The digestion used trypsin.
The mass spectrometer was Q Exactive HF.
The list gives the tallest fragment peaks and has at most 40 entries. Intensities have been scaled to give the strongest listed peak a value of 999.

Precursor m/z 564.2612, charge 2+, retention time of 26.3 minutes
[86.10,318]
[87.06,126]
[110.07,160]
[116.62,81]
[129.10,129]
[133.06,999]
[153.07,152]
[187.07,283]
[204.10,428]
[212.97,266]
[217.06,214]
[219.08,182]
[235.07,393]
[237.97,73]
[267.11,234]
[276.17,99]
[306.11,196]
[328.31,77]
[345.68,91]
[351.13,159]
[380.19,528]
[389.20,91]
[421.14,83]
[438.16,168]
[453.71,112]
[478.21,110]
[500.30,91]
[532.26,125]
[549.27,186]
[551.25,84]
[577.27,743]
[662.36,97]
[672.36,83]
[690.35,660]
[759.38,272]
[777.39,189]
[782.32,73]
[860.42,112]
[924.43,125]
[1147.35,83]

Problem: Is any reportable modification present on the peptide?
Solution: Affirmative: oxidation on M9.

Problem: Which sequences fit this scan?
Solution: HEGPGVLSM[Oxidation]AN
Chance of being right: 0.99

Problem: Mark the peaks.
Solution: {"y1": 133.06, "y2": 204.10, "y3": 351.13, "y4": 438.16, "y5": 551.25, "b2": 267.11, "b5": 478.21, "b6": 577.27, "b7": 690.35, "b7(2+)": 345.68, "b8": 777.39, "b8(2+)": 389.20, "y2-NH3": 187.07, "y4-NH3": 421.14, "b8-H2O": 759.38, "b8-H2O(2+)": 380.19, "b9-H2O(2+)": 453.71, "a6": 549.27, "a7": 662.36, "p-CH4SO(2+)": 532.26, "int. SM[Oxidation]-H2O": 217.06, "int. M[Oxidation]A": 219.08, "int. SM[Oxidation]": 235.07, "int. SM[Oxidation]A": 306.11, "imm(L/I)": 86.10, "imm(N)": 87.06, "imm(H)": 110.07}

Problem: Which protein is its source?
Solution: Peptidyl-prolyl cis-trans isomerase F, mitochondrial (PPIF, P30404), residues 135 to 145.

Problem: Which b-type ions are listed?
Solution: b2, b5, b6, b7 and b8.

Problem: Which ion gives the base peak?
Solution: m/z 133.06 corresponds to y1, i.e. the last residue (N), charge 1+.